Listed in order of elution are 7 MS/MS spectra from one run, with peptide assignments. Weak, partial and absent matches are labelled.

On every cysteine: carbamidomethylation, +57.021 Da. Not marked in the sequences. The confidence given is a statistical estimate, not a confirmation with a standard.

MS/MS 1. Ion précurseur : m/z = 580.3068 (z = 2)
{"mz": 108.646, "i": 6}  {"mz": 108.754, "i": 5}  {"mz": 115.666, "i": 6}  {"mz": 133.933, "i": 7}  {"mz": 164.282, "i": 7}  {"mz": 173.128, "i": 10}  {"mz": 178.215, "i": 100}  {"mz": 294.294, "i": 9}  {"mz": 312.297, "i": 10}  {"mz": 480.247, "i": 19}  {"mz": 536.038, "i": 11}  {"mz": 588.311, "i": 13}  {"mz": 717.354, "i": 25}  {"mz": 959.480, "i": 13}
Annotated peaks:
ion	m/z
y5+	588.311
y6+	717.354
y7+	959.480
y7++	480.247
a2+	173.128
Call: SLK(gg)EEGVQR
Confidence: high, 90%
Modifications: a diglycine remnant of ubiquitin on K3 | Matched intensity: 33% | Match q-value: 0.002

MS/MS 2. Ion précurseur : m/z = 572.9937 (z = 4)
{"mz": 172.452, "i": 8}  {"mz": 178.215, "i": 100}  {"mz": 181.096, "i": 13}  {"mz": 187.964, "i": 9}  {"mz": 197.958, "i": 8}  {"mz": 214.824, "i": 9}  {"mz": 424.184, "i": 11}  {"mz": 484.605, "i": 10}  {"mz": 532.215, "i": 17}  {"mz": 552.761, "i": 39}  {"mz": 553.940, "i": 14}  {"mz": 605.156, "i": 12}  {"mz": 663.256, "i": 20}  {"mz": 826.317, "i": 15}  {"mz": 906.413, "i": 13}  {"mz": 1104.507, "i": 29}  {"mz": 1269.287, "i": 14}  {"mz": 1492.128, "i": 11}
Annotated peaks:
ion	m/z
y6+	906.413
y8+	1104.507
y8++	552.761
b4+	532.215
b5+	663.256
b6+	826.317
Call: KENCMYQACPTQDCNK(gg)K
Confidence: high, 85%
Modifications: a diglycine remnant of ubiquitin on K16 | Matched intensity: 38% | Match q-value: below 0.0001

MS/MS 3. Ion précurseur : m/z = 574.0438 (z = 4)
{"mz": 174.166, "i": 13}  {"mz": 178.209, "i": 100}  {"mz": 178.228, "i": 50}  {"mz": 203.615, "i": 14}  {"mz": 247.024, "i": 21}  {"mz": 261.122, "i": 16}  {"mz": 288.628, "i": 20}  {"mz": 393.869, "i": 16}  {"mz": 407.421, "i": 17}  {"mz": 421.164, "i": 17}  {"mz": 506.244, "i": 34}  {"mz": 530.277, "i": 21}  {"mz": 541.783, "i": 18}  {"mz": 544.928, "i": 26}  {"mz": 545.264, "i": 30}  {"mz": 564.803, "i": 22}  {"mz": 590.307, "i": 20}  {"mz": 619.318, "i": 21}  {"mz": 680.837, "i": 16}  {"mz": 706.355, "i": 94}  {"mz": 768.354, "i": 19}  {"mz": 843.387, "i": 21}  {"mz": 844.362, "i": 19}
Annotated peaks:
ion	m/z
y4+	506.244
y5+	619.318
y6+	706.355
b5+	530.277
b11++	680.837
Call: AHLHAQAK(gg)PYENISLCQAK
Confidence: high, 90%
Modifications: a diglycine remnant of ubiquitin on K8 | Matched intensity: 29% | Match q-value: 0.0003

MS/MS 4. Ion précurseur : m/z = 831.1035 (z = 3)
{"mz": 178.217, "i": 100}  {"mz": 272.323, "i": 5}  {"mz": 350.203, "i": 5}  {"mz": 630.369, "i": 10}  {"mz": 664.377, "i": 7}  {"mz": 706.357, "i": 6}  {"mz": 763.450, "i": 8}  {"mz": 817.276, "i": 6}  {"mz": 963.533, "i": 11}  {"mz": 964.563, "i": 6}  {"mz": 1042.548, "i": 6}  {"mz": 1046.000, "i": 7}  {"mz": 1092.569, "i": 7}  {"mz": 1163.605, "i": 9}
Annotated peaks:
ion	m/z
y4+	630.369
y7+	963.533
y8+	1092.569
y9+	1163.605
b7+	664.377
b8+	763.450
Call: GTHGVIVVYDVTSAESFVNVK(gg)R
Confidence: high, 90%
Modifications: a diglycine remnant of ubiquitin on K21 | Matched intensity: 27% | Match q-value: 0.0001

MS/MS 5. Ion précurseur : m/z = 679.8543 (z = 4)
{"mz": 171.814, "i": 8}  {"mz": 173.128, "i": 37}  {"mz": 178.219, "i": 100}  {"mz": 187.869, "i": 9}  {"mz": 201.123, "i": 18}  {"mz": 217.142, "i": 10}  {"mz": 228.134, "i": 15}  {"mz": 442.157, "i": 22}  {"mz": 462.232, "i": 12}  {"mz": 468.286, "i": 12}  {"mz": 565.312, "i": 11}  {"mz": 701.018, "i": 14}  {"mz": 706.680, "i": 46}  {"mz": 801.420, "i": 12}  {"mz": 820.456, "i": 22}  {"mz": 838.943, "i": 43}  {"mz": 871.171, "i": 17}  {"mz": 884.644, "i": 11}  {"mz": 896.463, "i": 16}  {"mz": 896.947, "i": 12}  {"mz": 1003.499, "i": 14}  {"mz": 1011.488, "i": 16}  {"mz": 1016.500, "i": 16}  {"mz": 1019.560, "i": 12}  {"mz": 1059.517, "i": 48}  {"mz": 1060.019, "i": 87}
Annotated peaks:
ion	m/z
y4+	462.232
y8+	1019.560
y13++	838.943
y14++	896.463
y17++	1059.517
y17+++	706.680
b2+	201.123
b5-H2O+	468.286
a2+	173.128
internal-PNDD	442.157
y17++ 13C	1060.019
Call: SILTAIPNDDPYFHITK(gg)TIEASR
Confidence: high, 90%
Modifications: a diglycine remnant of ubiquitin on K17 | Matched intensity: 55% | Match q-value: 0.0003

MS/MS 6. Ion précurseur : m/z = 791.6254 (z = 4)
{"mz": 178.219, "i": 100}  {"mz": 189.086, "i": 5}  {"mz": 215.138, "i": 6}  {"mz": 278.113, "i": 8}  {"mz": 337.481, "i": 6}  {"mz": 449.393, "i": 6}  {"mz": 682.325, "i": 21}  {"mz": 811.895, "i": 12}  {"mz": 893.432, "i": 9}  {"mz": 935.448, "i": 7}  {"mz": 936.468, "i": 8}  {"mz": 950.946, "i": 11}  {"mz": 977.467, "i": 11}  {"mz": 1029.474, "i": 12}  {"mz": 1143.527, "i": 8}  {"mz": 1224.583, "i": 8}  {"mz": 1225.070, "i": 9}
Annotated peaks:
ion	m/z
y6+	682.325
y12++	811.895
y13++	893.432
y16++	1029.474
y19++	1224.583
y15-NH3++	977.467
a2+	189.086
Call: TDGTVEIYNLSANYFQEK(gg)FFPGHESR
Confidence: low, 60%

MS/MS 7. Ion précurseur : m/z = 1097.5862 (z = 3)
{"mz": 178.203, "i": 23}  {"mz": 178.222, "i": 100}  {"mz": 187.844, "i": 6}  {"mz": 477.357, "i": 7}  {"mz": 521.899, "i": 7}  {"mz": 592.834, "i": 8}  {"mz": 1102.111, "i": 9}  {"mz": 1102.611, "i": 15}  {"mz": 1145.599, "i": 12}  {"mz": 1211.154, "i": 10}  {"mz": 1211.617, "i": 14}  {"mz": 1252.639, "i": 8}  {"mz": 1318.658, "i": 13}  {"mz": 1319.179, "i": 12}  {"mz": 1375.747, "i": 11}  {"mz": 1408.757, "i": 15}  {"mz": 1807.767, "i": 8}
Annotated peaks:
ion	m/z
y13+	1408.757
y20++	1102.111
y21++	1145.599
y22++	1211.154
y24++	1318.658
y20++ 13C	1102.611
Call: LSLDLLSQMSPGDLAK(gg)VGVSEAGLQHEILR
Confidence: low, 60%

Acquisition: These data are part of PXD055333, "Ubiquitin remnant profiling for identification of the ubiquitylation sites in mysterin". organism=Homo sapiens. Proteins were digested with trypsin. These are HCD spectra acquired on Orbitrap Fusion Lumos.